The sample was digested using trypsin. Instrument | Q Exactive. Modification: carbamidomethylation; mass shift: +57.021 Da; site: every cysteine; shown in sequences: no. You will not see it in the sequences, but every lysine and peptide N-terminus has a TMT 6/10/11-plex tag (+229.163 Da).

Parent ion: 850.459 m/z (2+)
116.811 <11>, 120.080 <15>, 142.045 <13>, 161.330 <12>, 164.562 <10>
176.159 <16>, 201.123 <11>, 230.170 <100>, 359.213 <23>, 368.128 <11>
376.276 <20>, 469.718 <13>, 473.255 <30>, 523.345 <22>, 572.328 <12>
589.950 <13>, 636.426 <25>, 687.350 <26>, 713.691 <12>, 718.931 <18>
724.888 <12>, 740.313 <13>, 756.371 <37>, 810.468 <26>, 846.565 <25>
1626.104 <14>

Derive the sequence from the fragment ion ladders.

A neutral mass of 1698.903 Da follows from the precursor at m/z 850.459 with charge 2+.

y series | from C-terminus | start H2O + H+ (19.018):
y2 523.345: +504.327 = maybe F + K(+229.16); order not shown
y3 636.426: +113.081 = L/I
y5 846.565: +210.139 = maybe L/I + P; order not shown
How far from the last y ion to MH+? 853.35 = a gap, not read here

b series (read from the N-terminus; start 1.007, a proton):
b1 359.213: +358.206 = E with the terminal +229.16
b2 473.255: +114.042 = N
b3 572.328: +99.073 = V
b4 687.350: +115.022 = D

The complement of y 846.565 lies 167.00 from b 687.350: S(+79.97)

So far the sequence reads ENVDS(ph)(210.139 Da)L(504.327 Da), with masses in place of the unread parts. L = Leu or Ile.

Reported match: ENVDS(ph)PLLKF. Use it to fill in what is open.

- PL: calculated 210.137, observed 210.139
- K(tmt)F: calculated 504.326, observed 504.327
Peptide mass: 1698.900 Da (calculated).

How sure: 0.99
Fragment matches: 523.345 -> y2 | 636.426 -> y3 | 846.565 -> y5 | 359.213 -> b1 | 473.255 -> b2 | 572.328 -> b3 | 687.350 -> b4 | 756.371 -> b5-H3PO4 | 718.931 -> b9-H3PO4^2 | 120.080 -> imm. F | 230.170 -> whole tag